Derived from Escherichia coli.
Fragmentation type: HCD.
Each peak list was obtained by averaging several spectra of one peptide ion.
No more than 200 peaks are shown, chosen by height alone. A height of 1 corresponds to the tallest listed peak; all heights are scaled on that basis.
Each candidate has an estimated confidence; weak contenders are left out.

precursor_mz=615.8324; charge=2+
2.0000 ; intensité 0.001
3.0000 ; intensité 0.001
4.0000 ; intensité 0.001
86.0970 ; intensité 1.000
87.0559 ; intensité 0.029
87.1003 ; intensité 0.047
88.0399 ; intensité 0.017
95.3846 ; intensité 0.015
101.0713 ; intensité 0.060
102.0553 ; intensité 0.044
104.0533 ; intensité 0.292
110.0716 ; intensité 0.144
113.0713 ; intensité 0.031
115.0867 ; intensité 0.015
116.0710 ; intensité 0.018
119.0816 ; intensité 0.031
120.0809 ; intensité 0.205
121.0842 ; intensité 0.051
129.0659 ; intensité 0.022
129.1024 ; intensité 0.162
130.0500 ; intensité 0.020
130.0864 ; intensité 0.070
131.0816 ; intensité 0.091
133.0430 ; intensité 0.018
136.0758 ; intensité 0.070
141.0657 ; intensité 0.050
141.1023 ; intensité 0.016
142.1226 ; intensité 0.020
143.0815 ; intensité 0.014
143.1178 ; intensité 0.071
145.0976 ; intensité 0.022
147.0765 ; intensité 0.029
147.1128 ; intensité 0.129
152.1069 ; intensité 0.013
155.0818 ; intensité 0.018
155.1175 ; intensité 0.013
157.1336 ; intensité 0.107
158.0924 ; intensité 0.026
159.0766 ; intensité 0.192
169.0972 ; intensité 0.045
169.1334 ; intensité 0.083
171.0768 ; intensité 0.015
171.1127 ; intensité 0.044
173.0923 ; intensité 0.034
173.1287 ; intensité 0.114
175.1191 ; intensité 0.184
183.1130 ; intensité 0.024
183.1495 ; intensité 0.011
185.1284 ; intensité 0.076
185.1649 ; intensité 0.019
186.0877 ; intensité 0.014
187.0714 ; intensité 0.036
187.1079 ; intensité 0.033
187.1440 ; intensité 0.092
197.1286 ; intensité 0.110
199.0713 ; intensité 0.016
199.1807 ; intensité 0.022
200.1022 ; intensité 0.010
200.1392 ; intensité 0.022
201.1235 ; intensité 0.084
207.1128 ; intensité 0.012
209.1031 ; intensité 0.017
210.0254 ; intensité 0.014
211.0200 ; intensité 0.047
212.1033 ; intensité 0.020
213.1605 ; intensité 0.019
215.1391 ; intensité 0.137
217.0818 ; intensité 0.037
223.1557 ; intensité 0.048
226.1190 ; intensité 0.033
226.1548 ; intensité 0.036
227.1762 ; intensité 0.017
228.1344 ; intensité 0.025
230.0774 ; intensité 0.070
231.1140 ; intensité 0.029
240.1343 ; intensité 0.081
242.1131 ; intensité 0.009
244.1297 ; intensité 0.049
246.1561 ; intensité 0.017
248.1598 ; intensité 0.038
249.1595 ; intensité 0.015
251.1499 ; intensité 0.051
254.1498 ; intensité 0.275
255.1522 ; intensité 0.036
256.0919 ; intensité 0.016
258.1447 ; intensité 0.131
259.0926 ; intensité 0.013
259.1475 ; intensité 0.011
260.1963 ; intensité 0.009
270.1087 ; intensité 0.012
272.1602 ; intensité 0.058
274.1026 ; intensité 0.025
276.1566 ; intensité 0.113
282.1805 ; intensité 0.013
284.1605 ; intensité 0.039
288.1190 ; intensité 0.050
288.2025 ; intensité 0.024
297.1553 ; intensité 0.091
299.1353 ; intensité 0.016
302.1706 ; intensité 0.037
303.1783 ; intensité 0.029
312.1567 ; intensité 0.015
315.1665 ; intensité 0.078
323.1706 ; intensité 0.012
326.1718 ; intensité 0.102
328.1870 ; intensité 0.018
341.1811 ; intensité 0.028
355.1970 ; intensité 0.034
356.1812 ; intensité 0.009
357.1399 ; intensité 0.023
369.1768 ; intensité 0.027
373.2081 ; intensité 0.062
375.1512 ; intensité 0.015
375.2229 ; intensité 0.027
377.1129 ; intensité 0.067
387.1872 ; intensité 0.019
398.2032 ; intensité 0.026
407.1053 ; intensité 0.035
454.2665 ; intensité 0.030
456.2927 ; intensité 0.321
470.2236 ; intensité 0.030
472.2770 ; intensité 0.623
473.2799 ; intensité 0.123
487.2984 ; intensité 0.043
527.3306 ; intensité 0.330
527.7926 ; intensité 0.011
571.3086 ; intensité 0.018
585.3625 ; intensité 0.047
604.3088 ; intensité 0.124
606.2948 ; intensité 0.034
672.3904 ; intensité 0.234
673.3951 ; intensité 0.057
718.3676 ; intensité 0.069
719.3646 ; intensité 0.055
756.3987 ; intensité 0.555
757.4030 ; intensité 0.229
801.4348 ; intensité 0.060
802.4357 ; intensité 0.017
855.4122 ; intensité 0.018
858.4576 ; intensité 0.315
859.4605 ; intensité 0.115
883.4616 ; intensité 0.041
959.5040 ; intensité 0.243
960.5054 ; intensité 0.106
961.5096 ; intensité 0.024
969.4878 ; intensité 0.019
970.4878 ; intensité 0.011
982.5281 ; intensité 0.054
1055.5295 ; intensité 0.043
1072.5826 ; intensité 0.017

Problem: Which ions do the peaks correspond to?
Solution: Imm-L/I = 86.10; Imm-L/I isotope = 87.10; Imm-E = 102.06; y1-H2O = 129.10; y1-NH3 = 130.09; a2 = 131.08; b2-H2O = 141.07; y1 = 147.11; b2 = 159.08; int. PV-CO = 169.13; int. SL-CO = 173.13; int. SL-H2O = 183.11; int. GE = 187.07; int. LT-CO = 187.14; int. PV = 197.13; int. ES-H2O = 199.07; int. SL = 201.12; int. LT = 215.14; int. ES = 217.08; b3-H2O = 254.15; b3-H2O isotope = 255.15; int. GES-H2O = 256.09; y2-H2O = 258.14; y2-H2O isotope = 259.15; int. TGE-H2O = 270.11; b3 = 272.16; int. GES = 274.10; y2 = 276.16; int. SLT-H2O = 284.16; int. TGE = 288.12; int. SLT = 302.17; int. PVE = 326.17; y6-NH3 2+ = 328.19; b4-H2O = 355.20; b4 = 373.21; int. TGES = 375.15; y3 = 375.22; int. GESL = 387.19; y4-H2O = 454.27; y4 = 472.28; y4 isotope = 473.28; y10-H2O 2+ = 527.79; y11-H2O 2+ = 571.31; y5 = 585.36; y6 = 672.39; y6 isotope = 673.40; y7 = 801.43; y7 isotope = 802.44; y8 = 858.46; y8 isotope = 859.46; y9 = 959.50; y9 isotope = 960.51; y9 2nd isotope = 961.51; y10 = 1072.58

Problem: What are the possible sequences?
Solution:
1. ASLTGESLPVEK (99%)